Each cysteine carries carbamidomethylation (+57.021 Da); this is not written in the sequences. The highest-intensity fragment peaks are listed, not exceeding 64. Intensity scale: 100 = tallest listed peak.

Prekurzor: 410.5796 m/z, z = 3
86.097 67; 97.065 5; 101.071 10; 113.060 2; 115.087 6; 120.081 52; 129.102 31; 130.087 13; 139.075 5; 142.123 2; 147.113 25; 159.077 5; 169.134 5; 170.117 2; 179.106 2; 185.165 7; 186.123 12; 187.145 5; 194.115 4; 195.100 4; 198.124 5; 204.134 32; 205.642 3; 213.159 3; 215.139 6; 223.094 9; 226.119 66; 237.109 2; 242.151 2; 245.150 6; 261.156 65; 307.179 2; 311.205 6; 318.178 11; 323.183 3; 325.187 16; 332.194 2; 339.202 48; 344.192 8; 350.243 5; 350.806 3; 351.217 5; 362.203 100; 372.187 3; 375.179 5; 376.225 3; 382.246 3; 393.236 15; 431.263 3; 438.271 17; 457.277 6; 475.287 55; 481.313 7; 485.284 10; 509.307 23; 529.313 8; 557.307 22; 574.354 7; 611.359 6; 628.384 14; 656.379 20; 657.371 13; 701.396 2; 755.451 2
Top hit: VPQIAFVITGGK, 99%
Calculated monoisotopic mass: 1228.7180 Da
Backbone bonds with an ion: 9 of 11
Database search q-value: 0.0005
From protein: Collagen alpha-3(VI) chain (Col6a3, E9PWQ3)
Organism: Mus musculus
Neutral mass: 1228.717 Da
Fragment assignments: 147.11 (y1) | 204.13 (y2) | 261.16 (y3) | 362.20 (y4) | 475.29 (y5) | 574.35 (y6) | 325.19 (b3) | 438.27 (b4) | 509.31 (b5) | 656.38 (b6) | 755.45 (b7) | 129.10 (y1-H2O) | 130.09 (y1-NH3) | 186.12 (y2-H2O) | 344.19 (y4-H2O) | 457.28 (y5-H2O) | 307.18 (b3-H2O) | 169.13 (a2) | 481.31 (a5) | 628.38 (a6) | 159.08 (int. TG) | 185.17 (int. VI-CO) | 187.15 (int. IT-CO) | 198.12 (int. PQ-CO) | 213.16 (int. VI) | 215.14 (int. IT) | 226.12 (int. PQ) | 242.15 (int. QI) | 332.19 (int. IAF) | 339.20 (int. PQI) | 431.26 (int. IAFV) | 557.31 (int. PQIAF) | 86.10 (immonium L/I) | 101.07 (immonium Q) | 120.08 (immonium F)

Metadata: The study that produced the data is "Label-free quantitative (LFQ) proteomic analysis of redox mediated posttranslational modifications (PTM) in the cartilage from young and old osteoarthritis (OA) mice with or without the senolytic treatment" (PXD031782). This one is from Mus musculus. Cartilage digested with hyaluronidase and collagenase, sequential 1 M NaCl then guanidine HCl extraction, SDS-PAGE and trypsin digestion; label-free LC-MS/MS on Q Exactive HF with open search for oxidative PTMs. enzyme=trypsin. Source instrument: Q Exactive HF.